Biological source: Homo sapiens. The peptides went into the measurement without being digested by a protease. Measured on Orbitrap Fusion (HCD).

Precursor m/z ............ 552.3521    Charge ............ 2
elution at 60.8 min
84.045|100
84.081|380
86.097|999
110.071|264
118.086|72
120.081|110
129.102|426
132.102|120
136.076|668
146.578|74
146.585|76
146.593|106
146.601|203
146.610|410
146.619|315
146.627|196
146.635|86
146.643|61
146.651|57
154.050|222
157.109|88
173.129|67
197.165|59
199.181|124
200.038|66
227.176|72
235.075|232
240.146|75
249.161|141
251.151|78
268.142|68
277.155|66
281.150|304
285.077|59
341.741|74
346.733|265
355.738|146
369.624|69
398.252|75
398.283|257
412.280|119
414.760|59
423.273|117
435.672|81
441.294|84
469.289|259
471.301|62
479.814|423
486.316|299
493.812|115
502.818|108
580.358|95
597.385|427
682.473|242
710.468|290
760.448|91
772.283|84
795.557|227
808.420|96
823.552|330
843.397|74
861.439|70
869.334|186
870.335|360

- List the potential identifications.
  RQLAKLLYV
Probability: 99%
Lower-ranked matches: none

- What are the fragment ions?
  y1 = 118.086; y2 = 281.150; b3 = 398.252; b4 = 469.289; b5 = 597.385; b6 = 710.468; b6²⁺ = 355.738; b7 = 823.552; b7²⁺ = 412.280; b8²⁺ = 493.812; b2-NH3 = 268.142; b5-NH3 = 580.358; b6-H2O²⁺ = 346.733; a4 = 441.294; a6 = 682.473; a7 = 795.557; immonium Q-NH3 = 84.045; immonium K-NH3 = 84.081; immonium L/I = 86.097; immonium Y = 136.076

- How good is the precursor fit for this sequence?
  Calculated m/z 552.3504 implies an error of +3.1 ppm.

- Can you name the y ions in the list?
  y1 and y2.